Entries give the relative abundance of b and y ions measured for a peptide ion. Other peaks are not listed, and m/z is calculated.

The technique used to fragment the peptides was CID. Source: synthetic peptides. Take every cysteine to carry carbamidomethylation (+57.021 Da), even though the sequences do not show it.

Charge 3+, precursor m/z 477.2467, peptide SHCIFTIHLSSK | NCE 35
147.113 1 y1
225.098 45 b2
234.145 4 y2
286.164 24 y5^2
321.177 10 y3
342.706 7 y6^2
373.668 5 b6^2
385.129 9 b3
393.229 6 y7^2
434.261 24 y4
466.764 10 y8^2
498.213 7 b4
498.740 22 b8^2
523.306 11 y9^2
555.282 9 b9^2
571.320 36 y5
598.798 7 b10^2
603.321 100 y10^2
642.314 6 b11^2
645.281 6 b5
671.850 2 y11^2
684.404 13 y6
746.329 11 b6
785.452 14 y7
859.413 8 b7
932.520 18 y8

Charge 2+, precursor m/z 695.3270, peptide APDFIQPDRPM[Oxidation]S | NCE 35
284.124 5 b3
350.138 5 y3
431.193 9 b4
506.239 7 y4
544.277 18 b5
621.266 2 y5
642.806 7 b11^2
659.808 6 y11^2
672.335 32 b6
718.319 100 y6
846.377 46 y7
884.415 4 b8
959.461 16 y8
1040.516 10 b9
1106.530 5 y9
1221.557 4 y10

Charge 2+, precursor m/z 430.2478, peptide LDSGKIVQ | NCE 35
147.076 17 y1
229.118 60 b2
246.145 6 y2
251.137 4 b5^2
307.679 4 b6^2
316.150 6 b3
357.213 4 b7^2
359.229 4 y3
373.172 15 b4
487.324 9 y4
501.267 4 b5
544.345 9 y5
614.351 9 b6
631.377 100 y6
713.419 32 b7
746.404 11 y7

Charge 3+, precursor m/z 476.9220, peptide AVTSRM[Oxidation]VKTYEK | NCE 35
147.113 2 y1
171.113 6 b2
439.219 1 y3
540.266 4 y4
579.303 9 y9^2
629.827 100 y10^2
641.827 13 b11^2
668.361 2 y5
679.361 6 y11^2
761.397 5 b7
889.492 1 b8

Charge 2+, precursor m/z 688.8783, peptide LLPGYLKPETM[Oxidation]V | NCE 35
544.313 2 b5
575.794 100 y10^2
592.265 3 y5
630.339 3 b11^2
657.397 2 b6
720.360 3 y6
785.492 1 b7
833.444 3 y7
1150.581 3 y10

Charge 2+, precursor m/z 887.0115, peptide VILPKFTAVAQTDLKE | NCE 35
276.155 3 y2
326.244 3 b3
389.239 8 y3
504.266 3 y4
584.858 1 b11^2
605.314 6 y5
635.382 1 b12^2
675.867 4 y12^2
692.895 4 b13^2
698.460 5 b6
724.393 100 y13^2
733.373 7 y6
780.935 45 y14^2
799.508 3 b7
804.410 21 y7
813.485 4 b15^2
837.477 3 y15^2
870.545 4 b8
903.478 7 y8
969.613 11 b9
974.515 7 y9
1040.650 6 b10
1075.563 16 y10
1168.709 4 b11
1222.631 23 y11
1269.757 3 b12
1350.726 3 y12
1384.783 17 b13
1447.779 25 y13
1497.868 9 b14
1560.863 2 y14

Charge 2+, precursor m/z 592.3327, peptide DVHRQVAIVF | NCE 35
265.155 10 y2
368.198 3 b6^2
403.717 23 b7^2
449.276 2 y4
460.259 97 b8^2
485.285 22 y8^2
509.793 100 b9^2
534.819 3 y9^2
735.390 8 b6
806.427 9 b7
832.504 2 y7
919.511 25 b8
969.563 1 y8
1018.579 2 b9

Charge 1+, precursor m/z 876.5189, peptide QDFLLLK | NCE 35
260.197 2 y2
373.281 20 y3
391.161 25 b3
486.365 18 y4
504.245 18 b4
617.329 28 b5
633.433 100 y5
730.413 30 b6
748.460 4 y6

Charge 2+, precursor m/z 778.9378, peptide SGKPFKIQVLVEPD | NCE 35
231.098 21 y2
273.156 4 b3
360.140 10 y3
459.209 2 y4
493.295 3 b9^2
517.277 3 b5
549.837 6 b10^2
572.293 7 y5
599.371 19 b11^2
645.372 6 b6
663.893 64 b12^2
671.361 5 y6
706.911 7 y12^2
712.419 12 b13^2
735.422 2 y13^2
758.456 10 b7
799.420 3 y7
886.515 10 b8
912.504 2 y8
985.583 23 b9
1040.599 2 y9
1098.667 24 b10
1197.735 72 b11
1284.720 24 y11
1326.778 100 b12

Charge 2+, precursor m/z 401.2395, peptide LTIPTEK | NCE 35
215.139 38 b2
294.174 4 y5^2
328.223 3 b3
474.256 62 y4
587.340 100 y5
655.366 1 b6
688.388 15 y6

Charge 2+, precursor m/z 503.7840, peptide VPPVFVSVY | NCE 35
182.081 49 y1
281.150 3 y2
368.182 33 y3
393.250 10 b4
467.250 16 y4
540.318 17 b5
614.318 14 y5
639.386 61 b6
726.419 6 b7
825.487 100 b8

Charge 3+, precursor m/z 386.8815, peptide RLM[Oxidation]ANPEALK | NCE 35
130.602 2 y2^2
147.113 3 y1
209.118 9 b3^2
244.636 8 b4^2
260.197 1 y2
270.192 28 b2
279.168 100 y5^2
301.658 55 b5^2
331.234 4 y3
336.190 3 y6^2
350.184 2 b6^2
371.708 37 y7^2
414.705 2 b7^2
417.228 34 b3
450.224 3 b8^2
460.277 3 y4
488.265 11 b4
506.766 4 b9^2
557.329 83 y5
602.308 19 b5
671.372 3 y6